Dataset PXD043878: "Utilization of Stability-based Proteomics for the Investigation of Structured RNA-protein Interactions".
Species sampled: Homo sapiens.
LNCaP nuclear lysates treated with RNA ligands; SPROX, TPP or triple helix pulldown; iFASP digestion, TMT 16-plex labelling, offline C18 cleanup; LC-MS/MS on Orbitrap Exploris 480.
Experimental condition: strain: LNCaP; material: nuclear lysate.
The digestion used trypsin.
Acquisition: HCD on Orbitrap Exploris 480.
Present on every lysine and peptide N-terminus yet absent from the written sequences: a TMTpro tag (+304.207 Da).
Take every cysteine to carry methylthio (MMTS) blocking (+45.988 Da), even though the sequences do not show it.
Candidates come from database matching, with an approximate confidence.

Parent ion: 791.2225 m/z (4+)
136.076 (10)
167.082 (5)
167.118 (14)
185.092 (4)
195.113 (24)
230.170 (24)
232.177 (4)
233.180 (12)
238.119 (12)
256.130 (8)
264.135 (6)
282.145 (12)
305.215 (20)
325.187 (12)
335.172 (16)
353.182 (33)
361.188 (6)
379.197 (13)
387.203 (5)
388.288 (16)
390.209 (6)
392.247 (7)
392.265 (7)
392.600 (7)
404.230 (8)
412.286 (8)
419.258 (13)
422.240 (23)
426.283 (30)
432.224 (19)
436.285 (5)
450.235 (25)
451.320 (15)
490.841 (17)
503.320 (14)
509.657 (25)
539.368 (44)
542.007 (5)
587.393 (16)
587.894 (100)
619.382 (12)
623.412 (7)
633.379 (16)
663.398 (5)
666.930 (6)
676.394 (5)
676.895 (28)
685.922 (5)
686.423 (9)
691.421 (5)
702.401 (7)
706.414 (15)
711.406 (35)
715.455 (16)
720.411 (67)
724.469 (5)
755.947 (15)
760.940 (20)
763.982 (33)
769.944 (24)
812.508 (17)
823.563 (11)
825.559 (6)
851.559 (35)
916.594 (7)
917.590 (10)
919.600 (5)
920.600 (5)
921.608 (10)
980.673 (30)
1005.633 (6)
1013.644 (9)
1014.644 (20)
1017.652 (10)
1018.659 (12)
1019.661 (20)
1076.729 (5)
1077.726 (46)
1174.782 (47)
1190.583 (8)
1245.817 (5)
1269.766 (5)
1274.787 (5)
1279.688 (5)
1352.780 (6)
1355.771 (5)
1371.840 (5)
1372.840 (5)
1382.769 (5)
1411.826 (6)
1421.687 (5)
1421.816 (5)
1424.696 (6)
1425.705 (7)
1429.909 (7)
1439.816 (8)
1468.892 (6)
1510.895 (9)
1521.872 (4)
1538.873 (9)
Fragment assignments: 136.076 immonium Y, 167.082 internal PS-H2O, 167.118 internal PP-CO, 185.092 internal PS, 195.113 internal PP, 238.119 internal PSA-H2O, 256.130 internal PSA, 264.135 internal PPS-H2O, 282.145 internal PPS, 305.215 intact tag, 353.182 internal PPSA, 379.197 internal PPPS, 392.265 y5^3+, 392.600 y5^3+ isotope, 419.258 b1, 426.283 b2^2+, 450.235 internal PPPSA, 451.320 y1, 490.841 y3^2+, 503.320 b4^2+, 509.657 y9^3+, 539.368 y4^2+, 542.007 y10^3+, 587.894 y5^2+, 623.412 y6^2+, 633.379 b6^2+, 666.930 y7^2+, 676.895 b7^2+, 711.406 b8-H2O^2+, 715.455 y8^2+, 720.411 b8^2+, 724.469 internal PPPK, 760.940 b9-H2O^2+, 763.982 y9^2+, 769.944 b9^2+, 812.508 y10^2+, 823.563 a2, 851.559 b2, 980.673 y3, 1005.633 b4, 1077.726 y4, 1174.782 y5, 1245.817 y6, 1352.780 b7, 1411.826 a8, 1421.816 b8-H2O, 1429.909 y8, 1439.816 b8, 1510.895 a9, 1538.873 b9
Potential peptides:
* NKPGPYSSVPPPSAPPPKK (99%)
Bonds covered: 15 of 18
Protein match: Nucleolar and coiled-body phosphoprotein 1 (NOLC1, Q14978)
Taxon: Homo sapiens
Observed mass: 3160.861 Da
Residues whose order the peaks leave open: P3-G4, P5-Y6, P17-K18